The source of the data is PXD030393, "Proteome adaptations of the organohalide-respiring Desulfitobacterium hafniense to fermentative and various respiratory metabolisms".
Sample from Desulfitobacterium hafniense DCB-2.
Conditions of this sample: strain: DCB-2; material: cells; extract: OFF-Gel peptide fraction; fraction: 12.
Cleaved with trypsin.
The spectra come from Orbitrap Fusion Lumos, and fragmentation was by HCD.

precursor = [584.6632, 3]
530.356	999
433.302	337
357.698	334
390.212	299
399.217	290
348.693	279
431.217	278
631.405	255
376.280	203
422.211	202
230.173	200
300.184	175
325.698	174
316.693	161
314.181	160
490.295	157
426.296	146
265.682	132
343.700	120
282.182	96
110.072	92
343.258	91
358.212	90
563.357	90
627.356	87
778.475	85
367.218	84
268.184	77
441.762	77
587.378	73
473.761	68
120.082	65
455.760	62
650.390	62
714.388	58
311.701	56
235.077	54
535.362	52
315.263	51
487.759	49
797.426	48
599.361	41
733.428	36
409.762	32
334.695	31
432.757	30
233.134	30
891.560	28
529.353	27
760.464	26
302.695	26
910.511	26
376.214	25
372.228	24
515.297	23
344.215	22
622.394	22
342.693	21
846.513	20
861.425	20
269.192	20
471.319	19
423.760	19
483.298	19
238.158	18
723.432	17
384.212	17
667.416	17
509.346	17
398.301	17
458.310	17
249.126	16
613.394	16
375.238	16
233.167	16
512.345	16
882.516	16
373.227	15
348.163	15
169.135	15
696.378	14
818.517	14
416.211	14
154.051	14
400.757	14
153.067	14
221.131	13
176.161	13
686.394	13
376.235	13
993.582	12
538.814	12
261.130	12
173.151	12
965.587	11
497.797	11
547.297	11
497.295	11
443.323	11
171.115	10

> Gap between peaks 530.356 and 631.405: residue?
That is a gap of 101.049, so it matches threonine (T) (residue mass 101.048).

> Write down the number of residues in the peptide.
Residue count: 11.

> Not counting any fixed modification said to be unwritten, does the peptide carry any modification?
Yes, it has a TMT 6/10/11-plex tag on the N-terminus, oxidation on M2, oxidation on M5 and a TMT 6/10/11-plex tag on K11.

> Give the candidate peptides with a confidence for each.
[TMT6plex]-LM[Oxidation]HSM[Oxidation]LFTPGK[TMT6plex]
Estimated confidence: 0.99

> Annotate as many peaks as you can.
{"530.356": "y3", "433.302": "y2", "357.698": "b4++", "348.693": "b4-H2O++", "431.217": "b5++", "631.405": "y4", "376.280": "y1", "422.211": "b5-H2O++", "230.173": "cleaved tag", "314.181": "b3++", "490.295": "b2", "426.296": "b2-CH4SO", "265.682": "y3++", "110.072": "imm. H", "343.258": "b1", "563.357": "b3-CH4SO", "627.356": "b3", "778.475": "y5", "120.082": "imm. F", "650.390": "b4-CH4SO", "714.388": "b4", "235.077": "SM[Oxidation] internal", "315.263": "a1", "487.759": "b6++", "797.426": "b5-CH4SO", "599.361": "a3", "233.134": "M[Oxidation]L-CO internal", "891.560": "y6", "760.464": "y5-H2O", "910.511": "b6-CH4SO", "861.425": "b5", "249.126": "FT internal", "613.394": "y4-H2O", "512.345": "y3-H2O", "348.163": "SM[Oxidation]L internal", "696.378": "b4-H2O", "221.131": "FT-CO internal", "686.394": "a4", "261.130": "M[Oxidation]L internal"}

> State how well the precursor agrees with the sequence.
The calculated value is m/z 584.6578, and the resulting error is +9.2 ppm.

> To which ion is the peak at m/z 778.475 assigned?
The ion y5 gives the peak at m/z 778.475; it corresponds to the last 5 residues (FTPGK), charge 1+.

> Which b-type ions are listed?
b1, b2, b3, b4, b5 and b6.